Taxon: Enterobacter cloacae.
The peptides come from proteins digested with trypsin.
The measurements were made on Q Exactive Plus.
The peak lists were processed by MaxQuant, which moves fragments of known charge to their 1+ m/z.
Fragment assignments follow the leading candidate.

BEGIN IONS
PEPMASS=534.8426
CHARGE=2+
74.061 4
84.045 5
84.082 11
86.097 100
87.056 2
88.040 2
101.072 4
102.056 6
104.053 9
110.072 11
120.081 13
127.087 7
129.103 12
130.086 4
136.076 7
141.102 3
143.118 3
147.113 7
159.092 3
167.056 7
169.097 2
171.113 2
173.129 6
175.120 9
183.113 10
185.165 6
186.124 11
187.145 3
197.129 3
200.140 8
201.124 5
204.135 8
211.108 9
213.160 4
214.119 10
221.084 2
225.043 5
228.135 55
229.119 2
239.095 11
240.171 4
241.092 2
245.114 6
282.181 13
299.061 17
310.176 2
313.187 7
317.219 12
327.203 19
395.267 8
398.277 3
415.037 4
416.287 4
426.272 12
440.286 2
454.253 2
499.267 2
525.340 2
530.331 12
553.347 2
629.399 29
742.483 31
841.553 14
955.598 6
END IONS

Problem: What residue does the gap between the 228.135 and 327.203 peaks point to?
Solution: Here the gap is 99.068, a match for valine (V) with its residue mass of 99.068.

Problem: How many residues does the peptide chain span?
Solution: 10 residues.

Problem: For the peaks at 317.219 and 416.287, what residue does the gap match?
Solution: A residue mass of 99.068, that of valine (V), matches the observed gap of 99.068.

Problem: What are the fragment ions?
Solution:
147.113 → y(1)
204.135 → y(2)
317.219 → y(3)
416.287 → y(4)
530.331 → y(5)
629.399 → y(6)
742.483 → y(7)
841.553 → y(8)
955.598 → y(9)
228.135 → b(2)
327.203 → b(3)
440.286 → b(4)
129.103 → y(1)-H2O
130.086 → y(1)-NH3
186.124 → y(2)-H2O
398.277 → y(4)-H2O
211.108 → b(2)-NH3
310.176 → b(3)-NH3
200.140 → a(2)
143.118 → internal-LG-CO
171.113 → internal-LG
185.165 → internal-VL-CO
213.160 → internal-VL
214.119 → internal-NV
313.187 → internal-VNV
426.272 → internal-NVLV
84.082 → Imm-K-NH3
86.097 → Imm-L/I
87.056 → Imm-N

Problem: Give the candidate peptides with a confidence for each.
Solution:
  LNVLVNVLGK, 99%

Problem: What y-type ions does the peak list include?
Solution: y1, y2, y3, y4, y5, y6, y7, y8 and y9.

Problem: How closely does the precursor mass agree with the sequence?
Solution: m/z calculated: 534.8424. Resulting error: +0.3 ppm.